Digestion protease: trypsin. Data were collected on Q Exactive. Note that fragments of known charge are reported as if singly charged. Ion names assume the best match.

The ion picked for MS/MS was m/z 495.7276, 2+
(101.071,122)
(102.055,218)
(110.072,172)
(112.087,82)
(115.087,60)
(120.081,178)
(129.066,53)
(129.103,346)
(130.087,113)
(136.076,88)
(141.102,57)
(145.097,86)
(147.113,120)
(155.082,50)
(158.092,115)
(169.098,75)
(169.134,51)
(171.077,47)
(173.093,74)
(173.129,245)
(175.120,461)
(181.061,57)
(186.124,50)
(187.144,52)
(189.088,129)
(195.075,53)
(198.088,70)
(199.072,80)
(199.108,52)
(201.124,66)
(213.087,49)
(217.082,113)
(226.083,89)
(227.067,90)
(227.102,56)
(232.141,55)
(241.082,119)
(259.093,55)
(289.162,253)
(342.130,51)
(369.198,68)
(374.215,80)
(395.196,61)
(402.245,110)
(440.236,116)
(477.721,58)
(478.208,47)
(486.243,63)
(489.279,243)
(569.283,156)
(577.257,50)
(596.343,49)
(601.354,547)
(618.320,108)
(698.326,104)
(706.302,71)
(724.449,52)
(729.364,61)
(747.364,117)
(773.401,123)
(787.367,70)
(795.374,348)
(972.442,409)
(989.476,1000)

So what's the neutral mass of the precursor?
989.441 Da, found by subtracting 1.00728 from the m/z and multiplying the difference by 2.

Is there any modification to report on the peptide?
The answer is no.

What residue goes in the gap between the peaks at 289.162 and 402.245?
The gap is 113.083, which matches leucine or isoleucine (L/I), residue mass 113.084.

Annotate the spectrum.
y1+ +R (175.120); y2+ +G (232.141); y3+ +G (289.162); y4+ +L (402.245); y5+ +S (489.279); y6+ +E (618.320); y7+ +E (747.364); y1-NH3+ (158.092); b2-H2O+ (226.083); b2-NH3+ (227.067); a1+ (101.071); immonium E (102.055); immonium R-NH3 (112.087)

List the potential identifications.
  QDEESLGGR, high